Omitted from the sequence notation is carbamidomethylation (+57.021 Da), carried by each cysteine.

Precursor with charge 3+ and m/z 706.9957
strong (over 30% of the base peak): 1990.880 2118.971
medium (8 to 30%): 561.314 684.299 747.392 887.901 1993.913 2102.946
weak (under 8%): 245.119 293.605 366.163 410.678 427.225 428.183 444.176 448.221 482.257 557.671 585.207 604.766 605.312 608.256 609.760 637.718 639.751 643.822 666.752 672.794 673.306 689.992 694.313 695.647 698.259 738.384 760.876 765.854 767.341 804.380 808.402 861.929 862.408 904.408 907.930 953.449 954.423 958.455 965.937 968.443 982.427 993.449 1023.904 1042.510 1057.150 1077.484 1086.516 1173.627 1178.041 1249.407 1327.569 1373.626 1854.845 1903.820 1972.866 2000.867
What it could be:
  KSECSRAEETGHWLWSR 0.90
Chemical formula: C90H135N29O29S | Theoretical neutral mass: 2117.9701 Da | Precursor mass error: -2.3 ppm | Share of listed intensity explained: 45% | Order not shown by the fragments: C4-E9, T10-H12, L14-R17
Annotated peaks: 561.31 (y4) | 747.39 (y5) | 1042.51 (y8) | 887.90 (y14²⁺) | 1903.82 (y15) | 1990.88 (y16) | 1077.48 (b9) | 1972.87 (y16-H2O) | 366.16 (b6-NH3²⁺) | 609.76 (b11-NH3²⁺) | 2118.97 (p)

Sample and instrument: This sample is of Mus musculus origin. Sample details: material: sperm from caudal epididymis; time: 8 weeks old; multiplexed genotypes: Tmem232 knockout and wild type. Proteins were subjected to digestion with trypsin. Instrument of acquisition: timsTOF Pro. Fragment peaks have been charge-reduced to 1+ wherever their charge could be determined.